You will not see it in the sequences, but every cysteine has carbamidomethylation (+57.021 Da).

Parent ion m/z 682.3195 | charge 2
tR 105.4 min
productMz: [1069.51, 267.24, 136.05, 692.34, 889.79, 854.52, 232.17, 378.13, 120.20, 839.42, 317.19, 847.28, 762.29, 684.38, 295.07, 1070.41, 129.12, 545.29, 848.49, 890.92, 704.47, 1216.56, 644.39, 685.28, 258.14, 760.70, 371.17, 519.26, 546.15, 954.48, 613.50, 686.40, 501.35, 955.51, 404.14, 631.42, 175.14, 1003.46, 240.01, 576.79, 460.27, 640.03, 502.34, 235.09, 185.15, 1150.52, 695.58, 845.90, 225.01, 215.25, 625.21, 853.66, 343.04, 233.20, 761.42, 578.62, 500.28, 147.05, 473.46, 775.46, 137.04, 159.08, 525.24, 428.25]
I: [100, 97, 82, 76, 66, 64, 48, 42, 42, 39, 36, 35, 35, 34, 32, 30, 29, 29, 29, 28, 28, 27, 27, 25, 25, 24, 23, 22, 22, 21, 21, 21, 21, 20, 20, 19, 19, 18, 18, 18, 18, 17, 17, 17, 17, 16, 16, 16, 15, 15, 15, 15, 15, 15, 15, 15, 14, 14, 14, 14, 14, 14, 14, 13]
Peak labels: 175.14: y(1) +R; 317.19: y(3) +AA; 545.29: y(5) +LD; 692.34: y(6) +F; 839.42: y(7) +F; 954.48: y(8) +D; 1069.51: y(9) +D; 1216.56: y(10) +F; 295.07: b(2) +FF; 525.24: b(4) +DD; 267.24: a(2); 1070.41: y(9) isotope
Peptide candidates:
  FFDDFFLDAAR	99%
Mods: none
Molecular formula: C66H86N14O18
Intensity explained: 29%
Bonds covered: 8 of 10
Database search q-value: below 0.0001
Protein: Putative S-adenosyl-L-methionine-dependent methyltransferase MSMEG_1482/MSMEI_1446 (MSMEG_1482, A0QSH6)
Organism: Mycolicibacterium smegmatis
Precursor neutral mass: 1362.624 Da
Order not fixed by the main ion series: L7-D8

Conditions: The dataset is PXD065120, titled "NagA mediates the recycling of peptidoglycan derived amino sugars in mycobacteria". The sample derives from Mycolicibacterium smegmatis. The peptides come from proteins digested with trypsin. Measured on Orbitrap Fusion. Fragment masses are of low resolution, good to about 0.5 m/z.